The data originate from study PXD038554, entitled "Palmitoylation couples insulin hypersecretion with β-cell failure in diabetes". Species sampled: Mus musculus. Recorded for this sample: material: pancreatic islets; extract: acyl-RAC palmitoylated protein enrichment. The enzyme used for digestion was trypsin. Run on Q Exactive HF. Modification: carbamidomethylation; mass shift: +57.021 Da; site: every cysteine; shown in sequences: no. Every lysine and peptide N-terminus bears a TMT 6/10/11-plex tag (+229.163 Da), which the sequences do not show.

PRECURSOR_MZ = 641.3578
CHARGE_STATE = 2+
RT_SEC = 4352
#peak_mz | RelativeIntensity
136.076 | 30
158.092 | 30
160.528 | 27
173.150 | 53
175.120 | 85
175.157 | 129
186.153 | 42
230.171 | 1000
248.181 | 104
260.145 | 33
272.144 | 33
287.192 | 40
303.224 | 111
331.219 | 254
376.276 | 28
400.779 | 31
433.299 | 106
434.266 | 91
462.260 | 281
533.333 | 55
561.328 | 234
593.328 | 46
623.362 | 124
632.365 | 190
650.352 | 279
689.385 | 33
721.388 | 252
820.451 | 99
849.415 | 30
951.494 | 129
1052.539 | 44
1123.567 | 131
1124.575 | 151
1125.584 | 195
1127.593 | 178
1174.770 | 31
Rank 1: TMVAGCGK, 99%
Formula: C48[13C]8H98N12[15N]2O15S2
Calculated monoisotopic mass: 1280.6987 Da
Share of listed intensity explained: 68%
Backbone bonds with an ion: 7 of 7
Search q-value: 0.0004
Protein's organism: Mus musculus
Peak annotations: 230.171 (intact tag); 462.260 (b2); 650.352 (y4); 331.219 (b1); 721.388 (y5); 561.328 (b3); 632.365 (b4); 951.494 (y7); 303.224 (a1); 433.299 (y2); 820.451 (y6); 434.266 (a2); 533.333 (a3); 593.328 (y3); 689.385 (b5); 849.415 (b6); 376.276 (y1)